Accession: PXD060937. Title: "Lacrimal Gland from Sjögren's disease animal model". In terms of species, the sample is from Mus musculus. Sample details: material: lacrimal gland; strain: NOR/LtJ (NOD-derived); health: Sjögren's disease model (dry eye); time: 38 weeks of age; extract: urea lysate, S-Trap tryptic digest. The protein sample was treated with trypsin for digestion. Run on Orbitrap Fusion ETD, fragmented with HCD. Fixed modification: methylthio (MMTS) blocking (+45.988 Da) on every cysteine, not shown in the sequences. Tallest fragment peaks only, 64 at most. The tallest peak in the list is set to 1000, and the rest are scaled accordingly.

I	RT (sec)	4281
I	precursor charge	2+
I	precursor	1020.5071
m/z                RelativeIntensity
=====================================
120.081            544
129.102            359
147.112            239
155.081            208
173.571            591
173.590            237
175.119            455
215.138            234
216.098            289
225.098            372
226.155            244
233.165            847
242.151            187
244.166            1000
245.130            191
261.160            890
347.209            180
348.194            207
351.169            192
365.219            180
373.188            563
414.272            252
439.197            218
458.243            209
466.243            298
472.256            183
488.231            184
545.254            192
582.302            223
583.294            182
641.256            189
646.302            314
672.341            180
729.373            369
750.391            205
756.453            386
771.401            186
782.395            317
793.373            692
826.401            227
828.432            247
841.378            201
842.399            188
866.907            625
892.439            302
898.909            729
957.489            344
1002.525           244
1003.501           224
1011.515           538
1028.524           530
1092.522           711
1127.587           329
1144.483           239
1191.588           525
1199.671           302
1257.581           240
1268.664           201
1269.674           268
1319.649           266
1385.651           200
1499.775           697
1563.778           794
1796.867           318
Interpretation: HSVDSDSLSSELQQLGLPK (prob. 0.90)
Modified residues: none
Molecular formula: C86H142N24O33
Theoretical neutral mass: 2039.0171 Da
Bonds covered: 11 of 18
Observed mass: 2039.000 Da
Stretches of unproven order: H1-S2, V3-D4, S5-D6, S7-L8, S9-E11, Q14-L15
Explained peaks: 129.102 y1-H2O; 147.112 y1; 225.098 b2; 226.155 y2-H2O; 244.166 y2; 414.272 y4; 439.197 b4; 641.256 b6; 841.378 b8; 842.399 b16(2+); 1011.515 p-H2O(2+); 1144.483 b11; 1199.671 y11; 1257.581 b12; 1385.651 b13; 1796.867 b17
Apparently also in the isolation window: FLSQPFQVAEVFTGHM[Oxidation]GK [z=2] - 261.160 b2; 348.194 b3; 351.169 y3; 488.231 y4; 545.254 y5; 646.302 y6; 793.373 y7; 892.439 y8; 1092.522 y10; 1191.588 y11; 1319.649 y12; 1563.778 y14